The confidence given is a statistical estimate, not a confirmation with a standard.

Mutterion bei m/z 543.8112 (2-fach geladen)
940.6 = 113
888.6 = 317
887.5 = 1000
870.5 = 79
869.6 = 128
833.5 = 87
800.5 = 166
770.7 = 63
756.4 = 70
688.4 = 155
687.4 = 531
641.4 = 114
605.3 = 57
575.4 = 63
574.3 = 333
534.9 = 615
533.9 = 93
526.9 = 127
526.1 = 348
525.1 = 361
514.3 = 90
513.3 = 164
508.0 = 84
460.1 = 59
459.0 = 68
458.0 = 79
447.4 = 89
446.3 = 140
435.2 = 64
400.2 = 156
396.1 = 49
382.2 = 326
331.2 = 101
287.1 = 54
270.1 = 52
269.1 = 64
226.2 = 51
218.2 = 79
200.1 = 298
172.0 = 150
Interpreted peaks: a2 at 172.0 | b2 at 200.1 | y2 at 218.2 | b3-H2O at 269.1 | b3 at 287.1 | y3 at 331.2 | b4-H2O at 382.2 | b4 at 400.2 | y4 at 446.3 | b5 at 513.3 | p-H2O^2 at 534.9 | y5 at 574.3 | y5 M+1 at 575.4 | b6 at 641.4 | y6 at 687.4 | y6 M+1 at 688.4 | b7 at 756.4 | y7 at 800.5 | b8 or y8-H2O at 869.6 | y8 at 887.5 | y8 M+1 at 888.6 | b9 or y9-H2O at 940.6
Putative peptide: [Carbamidomethyl]-AASLLQDLAK
Conf.: 0.65
Also possible: none found

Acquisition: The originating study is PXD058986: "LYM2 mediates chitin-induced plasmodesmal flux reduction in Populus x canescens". The specimen is from Populus tremula x Populus alba. Experimental condition: strain: INRA 717-1B4; material: leaf; extract: chitin bead affinity pull-down, SDS-PAGE gel slice in-gel tryptic digest. Proteins were digested with trypsin. Spectra from LTQ Orbitrap Velos. Fragment m/z values are accurate only to about 0.5.